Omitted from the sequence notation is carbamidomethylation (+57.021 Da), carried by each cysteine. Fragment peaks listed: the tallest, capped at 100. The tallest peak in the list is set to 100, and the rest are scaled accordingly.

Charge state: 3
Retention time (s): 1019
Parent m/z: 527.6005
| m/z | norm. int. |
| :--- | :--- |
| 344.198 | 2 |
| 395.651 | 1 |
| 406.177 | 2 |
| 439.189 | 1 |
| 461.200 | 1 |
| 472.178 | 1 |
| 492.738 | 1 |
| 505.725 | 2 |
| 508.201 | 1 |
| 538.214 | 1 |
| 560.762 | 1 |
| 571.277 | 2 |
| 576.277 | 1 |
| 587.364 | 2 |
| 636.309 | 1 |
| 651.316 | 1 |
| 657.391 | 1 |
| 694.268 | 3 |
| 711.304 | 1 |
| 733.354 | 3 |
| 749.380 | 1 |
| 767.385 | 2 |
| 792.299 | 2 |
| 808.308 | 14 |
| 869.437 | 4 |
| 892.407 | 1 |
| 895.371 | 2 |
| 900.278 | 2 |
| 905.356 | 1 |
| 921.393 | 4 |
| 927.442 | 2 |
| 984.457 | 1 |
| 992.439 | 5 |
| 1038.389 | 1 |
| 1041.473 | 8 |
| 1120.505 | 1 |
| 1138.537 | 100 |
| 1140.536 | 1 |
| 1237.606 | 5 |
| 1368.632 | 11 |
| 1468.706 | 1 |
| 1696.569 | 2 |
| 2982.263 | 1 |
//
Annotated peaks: 733.35 [y7+] | 927.44 [y9+] | 984.46 [y10+] | 492.74 [y10++] | 1041.47 [y11+] | 1138.54 [y12+] | 1237.61 [y13+] | 1368.63 [y14+] | 344.20 [b3+]
Rank 1: LVMVPGGGHCGANIAK (strong)
Theoretical neutral mass: 1579.7963 Da; Matched intensity: 66%; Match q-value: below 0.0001; From protein: Carboxylic ester hydrolase (PDIGIT_LOCUS9791, A0A9W4UKR8); Residues: 442-457

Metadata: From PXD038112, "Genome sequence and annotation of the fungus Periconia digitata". The sample originates from Periconia digitata. Experimental condition: strain: Y3 (CNCM I-4278); material: mycelium. Proteins were proteolysed with trypsin. Acquisition instrument: timsTOF Pro.